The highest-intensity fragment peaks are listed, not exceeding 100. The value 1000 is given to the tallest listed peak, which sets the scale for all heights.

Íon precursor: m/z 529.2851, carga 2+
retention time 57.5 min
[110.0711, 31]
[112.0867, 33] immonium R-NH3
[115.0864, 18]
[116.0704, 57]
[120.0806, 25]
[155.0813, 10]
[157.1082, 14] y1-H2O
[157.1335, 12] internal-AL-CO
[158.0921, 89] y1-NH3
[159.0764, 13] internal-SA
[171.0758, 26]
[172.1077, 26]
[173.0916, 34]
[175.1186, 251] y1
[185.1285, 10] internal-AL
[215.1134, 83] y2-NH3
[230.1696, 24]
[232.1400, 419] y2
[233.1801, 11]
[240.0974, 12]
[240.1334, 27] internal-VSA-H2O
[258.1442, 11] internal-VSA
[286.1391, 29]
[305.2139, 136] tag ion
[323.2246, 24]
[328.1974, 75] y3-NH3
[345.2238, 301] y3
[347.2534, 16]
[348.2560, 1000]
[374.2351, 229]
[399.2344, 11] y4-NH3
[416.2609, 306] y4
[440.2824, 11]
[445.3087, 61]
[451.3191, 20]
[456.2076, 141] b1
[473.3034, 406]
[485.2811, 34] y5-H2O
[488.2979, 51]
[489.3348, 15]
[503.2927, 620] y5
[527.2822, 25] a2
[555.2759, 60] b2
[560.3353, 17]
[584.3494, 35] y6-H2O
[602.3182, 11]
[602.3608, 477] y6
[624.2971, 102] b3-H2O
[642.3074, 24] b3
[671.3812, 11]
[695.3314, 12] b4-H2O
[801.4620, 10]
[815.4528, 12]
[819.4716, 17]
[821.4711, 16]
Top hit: [+304.2071]-C[+47.9847]VSALGR [fairly confident, 90%]
Modified residues: a TMTpro tag on the N-terminus and trioxidation on C1
Formula: C36[13C]7H77N11[15N]2O15S
Theoretical neutral mass: 1056.5558 Da
Error: -0.2 ppm
Share of listed intensity explained: 60%
Cleavages seen: 6 of 6
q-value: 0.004
Taxon: Homo sapiens
Observed mass: 1056.556 Da

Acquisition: Sample from Homo sapiens. Proteins were digested with trypsin. Instrument = Orbitrap Exploris 480; fragmentation = HCD.